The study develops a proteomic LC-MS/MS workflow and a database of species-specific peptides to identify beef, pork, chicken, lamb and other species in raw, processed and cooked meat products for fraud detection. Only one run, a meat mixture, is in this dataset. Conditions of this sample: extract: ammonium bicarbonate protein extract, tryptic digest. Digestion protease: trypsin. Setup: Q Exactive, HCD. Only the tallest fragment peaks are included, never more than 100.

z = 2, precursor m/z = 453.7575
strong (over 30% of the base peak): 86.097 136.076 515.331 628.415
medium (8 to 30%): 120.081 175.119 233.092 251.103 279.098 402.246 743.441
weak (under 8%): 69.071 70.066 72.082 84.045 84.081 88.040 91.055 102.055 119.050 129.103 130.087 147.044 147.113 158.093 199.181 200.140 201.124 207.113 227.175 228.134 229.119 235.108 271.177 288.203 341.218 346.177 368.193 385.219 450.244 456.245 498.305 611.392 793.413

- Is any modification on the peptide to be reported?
  No, none to report.

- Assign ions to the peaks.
  y1 175.119; y2 288.203; y3 402.246; y4 515.331; y5 628.415; y6 743.441; b2 279.098; y1-NH3 158.093; y2-NH3 271.177; y3-NH3 385.219; y4-NH3 498.305; y5-NH3 611.392; a2 251.103; int II-CO 199.181; int IN-CO 200.140; int DI-CO 201.124; int II 227.175; int IN 228.134; int DI 229.119; int IIN 341.218; int DIIN 456.245; L/I immonium 86.097; D immonium 88.040; Y immonium 136.076

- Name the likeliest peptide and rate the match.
  1. YDIINLR (very high)

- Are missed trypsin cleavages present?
  None.

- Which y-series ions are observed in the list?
  y1, y2, y3, y4, y5 and y6.

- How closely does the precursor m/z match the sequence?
  Calculation gives m/z 453.7558, hence an error of +3.7 ppm.

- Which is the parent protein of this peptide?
  Troponin T, fast skeletal muscle (TNNT3, Q75NG9, Sus scrofa), residues 239 to 245; it is shared, with other genes numbering 6.